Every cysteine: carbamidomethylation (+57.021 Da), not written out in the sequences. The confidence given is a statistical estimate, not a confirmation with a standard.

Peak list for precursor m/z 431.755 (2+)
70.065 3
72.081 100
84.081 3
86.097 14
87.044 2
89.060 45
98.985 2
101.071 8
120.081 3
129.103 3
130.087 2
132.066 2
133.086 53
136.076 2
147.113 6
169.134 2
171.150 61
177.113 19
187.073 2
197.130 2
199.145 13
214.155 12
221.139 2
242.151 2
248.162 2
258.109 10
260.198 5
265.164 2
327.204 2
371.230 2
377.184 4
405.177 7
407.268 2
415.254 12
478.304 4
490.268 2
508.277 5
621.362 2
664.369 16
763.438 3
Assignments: y1 +K = 147.113, y2 +I = 260.198, y3 +F = 407.268, y4 +A = 478.304, y6 +GE = 664.369, y7 +V = 763.438, b2 +VV = 199.145, y1-H2O = 129.103, y1-NH3 = 130.087, a2 = 171.150, internal GE = 187.073, internal GEA = 258.109, internal GEAF = 405.177, V immonium = 72.081, K-NH3 immonium = 84.081, L/I immonium = 86.097, F immonium = 120.081
Putative IDs:
1. VVGEAFIK, probability 99%
Calculated mass: 861.4960 Da
Intensity explained: 57%
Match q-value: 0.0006
Neutral mass: 861.495 Da

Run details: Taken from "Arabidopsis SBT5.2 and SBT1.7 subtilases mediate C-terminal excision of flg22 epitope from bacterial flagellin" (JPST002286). The sample: organism: Arabidopsis thaliana; strain: Columbia; material: submerged culture medium; genotype: wild type; medium: B5 liquid medium with 1% sucrose; extract: Lys-C/trypsin digest. Digested with trypsin. Instrument: Q Exactive, HCD.